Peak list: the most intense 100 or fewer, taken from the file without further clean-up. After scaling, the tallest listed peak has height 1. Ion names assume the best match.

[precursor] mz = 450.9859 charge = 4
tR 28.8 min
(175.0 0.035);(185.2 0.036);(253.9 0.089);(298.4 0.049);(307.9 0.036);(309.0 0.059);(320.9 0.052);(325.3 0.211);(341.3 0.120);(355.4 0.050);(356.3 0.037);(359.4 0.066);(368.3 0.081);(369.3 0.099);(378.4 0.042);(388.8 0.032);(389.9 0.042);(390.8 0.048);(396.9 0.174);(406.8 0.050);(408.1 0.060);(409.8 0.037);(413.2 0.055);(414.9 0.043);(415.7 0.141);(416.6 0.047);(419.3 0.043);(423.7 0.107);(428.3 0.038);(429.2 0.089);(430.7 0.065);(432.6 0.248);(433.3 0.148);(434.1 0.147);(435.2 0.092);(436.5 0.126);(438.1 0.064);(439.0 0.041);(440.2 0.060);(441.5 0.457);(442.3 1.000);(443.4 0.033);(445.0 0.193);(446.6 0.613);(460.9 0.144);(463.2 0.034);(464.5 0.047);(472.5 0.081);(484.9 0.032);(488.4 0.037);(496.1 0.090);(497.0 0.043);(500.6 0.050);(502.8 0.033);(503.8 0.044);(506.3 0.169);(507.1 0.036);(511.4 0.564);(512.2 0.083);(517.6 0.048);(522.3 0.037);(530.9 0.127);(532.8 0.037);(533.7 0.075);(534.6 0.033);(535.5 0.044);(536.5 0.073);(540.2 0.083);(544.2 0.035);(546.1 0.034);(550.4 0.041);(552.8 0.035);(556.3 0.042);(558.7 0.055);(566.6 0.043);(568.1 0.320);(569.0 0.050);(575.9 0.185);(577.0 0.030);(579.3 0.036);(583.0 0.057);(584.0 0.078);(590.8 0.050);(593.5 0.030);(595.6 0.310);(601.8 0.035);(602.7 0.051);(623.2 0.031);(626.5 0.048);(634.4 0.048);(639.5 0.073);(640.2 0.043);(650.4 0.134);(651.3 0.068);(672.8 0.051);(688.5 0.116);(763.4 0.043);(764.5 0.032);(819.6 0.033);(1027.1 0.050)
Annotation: 298.4 y2 +LR(+10.01) | 369.3 y3 +A | 506.3 y4 +H | 253.9 y4^2 | 634.4 y5 +Q | 396.9 y7^2 +SA | 460.9 y8^2 +Q | 511.4 y9^2 +T | 341.3 y9^3 | 568.1 y10^2 +I | 441.5 b7^2 | 688.5 y6-NH3 | 650.4 b5-NH3 | 446.6 parent-H2O^4 | 651.3 b5-NH3 M+1
Peptide: QQR(+10.01)EDITQSAQHALR(+10.01) (near certain, 99%)
Error: +0.2 ppm
Explained intensity: 33%
Species: Mus musculus

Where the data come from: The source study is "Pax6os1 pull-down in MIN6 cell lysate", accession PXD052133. Sample from Mus musculus. RNA pull-down to identify proteins binding the lncRNA Pax6os1 in the mouse insulinoma beta cell line MIN6. In vitro transcribed aptamer-tagged Pax6os1 or a control Slc16a1 3' UTR RNA was incubated with heavy or light SILAC-labelled MIN6 lysates respectively, and the eluates were mixed and analysed in two replicate sets. The sample: strain: MIN6; material: cell lysate; treatment: RNA pull-down; bait: Pax6os1 (heavy) mixed with Slc16a1 3' UTR control (light). The protein sample was treated with trypsin for digestion. How were the spectra acquired? On Orbitrap Fusion, using CID. MS2 resolution: low (0.5 m/z tolerance).